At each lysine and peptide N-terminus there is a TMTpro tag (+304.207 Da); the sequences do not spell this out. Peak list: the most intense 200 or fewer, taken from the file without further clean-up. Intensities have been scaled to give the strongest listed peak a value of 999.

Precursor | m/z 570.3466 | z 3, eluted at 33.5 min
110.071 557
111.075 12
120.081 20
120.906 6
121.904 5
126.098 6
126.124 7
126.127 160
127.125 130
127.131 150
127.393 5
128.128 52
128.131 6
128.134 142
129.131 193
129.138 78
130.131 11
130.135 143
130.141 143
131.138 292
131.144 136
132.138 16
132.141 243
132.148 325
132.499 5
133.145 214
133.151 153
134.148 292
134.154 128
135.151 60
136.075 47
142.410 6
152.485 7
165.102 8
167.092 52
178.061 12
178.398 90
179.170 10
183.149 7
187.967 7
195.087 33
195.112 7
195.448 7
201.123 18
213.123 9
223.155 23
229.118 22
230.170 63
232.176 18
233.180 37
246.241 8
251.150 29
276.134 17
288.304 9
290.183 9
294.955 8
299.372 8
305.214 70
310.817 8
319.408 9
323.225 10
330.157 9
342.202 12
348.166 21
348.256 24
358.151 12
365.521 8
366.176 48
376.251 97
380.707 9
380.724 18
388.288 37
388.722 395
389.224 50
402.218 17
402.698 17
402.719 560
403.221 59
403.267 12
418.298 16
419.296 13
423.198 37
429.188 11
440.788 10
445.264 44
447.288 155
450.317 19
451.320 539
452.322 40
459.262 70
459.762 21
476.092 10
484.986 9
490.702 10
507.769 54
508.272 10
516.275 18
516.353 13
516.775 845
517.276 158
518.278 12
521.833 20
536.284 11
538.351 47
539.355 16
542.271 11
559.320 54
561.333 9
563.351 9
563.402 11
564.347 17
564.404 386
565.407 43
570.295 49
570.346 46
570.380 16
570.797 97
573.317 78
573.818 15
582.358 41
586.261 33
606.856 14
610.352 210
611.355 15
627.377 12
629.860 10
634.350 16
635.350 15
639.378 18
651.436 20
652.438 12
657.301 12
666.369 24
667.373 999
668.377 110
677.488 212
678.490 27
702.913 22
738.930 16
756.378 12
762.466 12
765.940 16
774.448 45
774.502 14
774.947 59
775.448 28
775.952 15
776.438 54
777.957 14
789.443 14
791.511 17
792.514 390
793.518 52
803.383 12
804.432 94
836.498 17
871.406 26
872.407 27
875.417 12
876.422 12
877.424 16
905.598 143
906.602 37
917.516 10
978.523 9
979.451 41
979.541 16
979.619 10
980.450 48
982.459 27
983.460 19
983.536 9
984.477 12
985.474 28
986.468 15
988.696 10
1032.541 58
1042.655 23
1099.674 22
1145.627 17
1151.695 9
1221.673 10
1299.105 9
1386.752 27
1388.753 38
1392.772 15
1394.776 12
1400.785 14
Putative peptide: AAYGHLDLLK - confident
Monoisotopic mass: 1708.0169 Da
Precursor error: +0.6 ppm
Share of listed intensity explained: 81%
From protein: Ankyrin repeat-containing protein YCR051W (YCR051W, P25631)
Neutral mass: 1708.018 Da
Ion assignments:
| m/z | ion |
|---|---|
| 110.07 | immonium H |
| 111.08 | immonium H iso1 |
| 126.12 | tag reporter |
| 126.13 | tag reporter |
| 127.13 | tag reporter |
| 127.13 | tag reporter |
| 128.13 | tag reporter |
| 128.13 | tag reporter |
| 128.13 | tag reporter |
| 129.13 | tag reporter |
| 129.14 | tag reporter |
| 130.13 | tag reporter |
| 130.14 | tag reporter |
| 130.14 | tag reporter |
| 131.14 | tag reporter |
| 131.14 | tag reporter |
| 132.14 | tag reporter |
| 132.14 | tag reporter |
| 132.15 | tag reporter |
| 133.15 | tag reporter |
| 133.15 | tag reporter |
| 134.15 | tag reporter |
| 134.15 | tag reporter |
| 135.15 | tag reporter |
| 136.08 | immonium Y |
| 167.09 | int GH-CO |
| 195.09 | int GH |
| 201.12 | int LD-CO |
| 223.16 | int HL-CO |
| 229.12 | int LD |
| 251.15 | int HL |
| 305.21 | tag ion |
| 342.20 | int LDL |
| 348.26 | a1+ |
| 358.15 | int YGH |
| 366.18 | int HLD |
| 376.25 | b1+ |
| 402.72 | b5++ |
| 403.22 | b5++ iso1 |
| 419.30 | a2+ |
| 423.20 | int GHLD |
| 429.19 | int AYGH |
| 445.26 | y9+++ |
| 447.29 | b2+ |
| 451.32 | y1+ |
| 452.32 | y1+ iso1 |
| 459.26 | b6++ |
| 459.76 | b6++ iso1 |
| 507.77 | b7-H2O++ |
| 508.27 | b7-H2O++ iso1 |
| 516.78 | b7++ |
| 517.28 | b7++ iso1 |
| 521.83 | y6++ |
| 564.35 | p-H2O+++ |
| 564.40 | y2+ |
| 565.41 | y2+ iso1 |
| 570.35 | p+++ |
| 573.32 | b8++ |
| 573.82 | b8++ iso1 |
| 582.36 | a3+ |
| 610.35 | b3+ |
| 611.36 | b3+ iso1 |
| 629.86 | b9++ |
| 639.38 | a4+ |
| 667.37 | b4+ |
| 668.38 | b4+ iso1 |
| 677.49 | y3+ |
| 678.49 | y3+ iso1 |
| 774.50 | y4-H2O+ |
| 776.44 | a5+ |
| 792.51 | y4+ |
| 793.52 | y4+ iso1 |
| 804.43 | b5+ |
| 905.60 | y5+ |
| 906.60 | y5+ iso1 |
| 917.52 | b6+ |
| 1032.54 | b7+ |
| 1042.66 | y6+ |
| 1099.67 | y7+ |
| 1145.63 | b8+ |

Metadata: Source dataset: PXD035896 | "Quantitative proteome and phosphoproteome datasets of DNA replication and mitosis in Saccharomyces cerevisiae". The specimen is from Saccharomyces cerevisiae. Sample details: strain: W303; material: cells; genotype: wild type; medium: YEPD (yeast extract, peptone, glucose); method: TMT isobaric labelling. Proteins were proteolysed with trypsin. Fragmentation technique: HCD.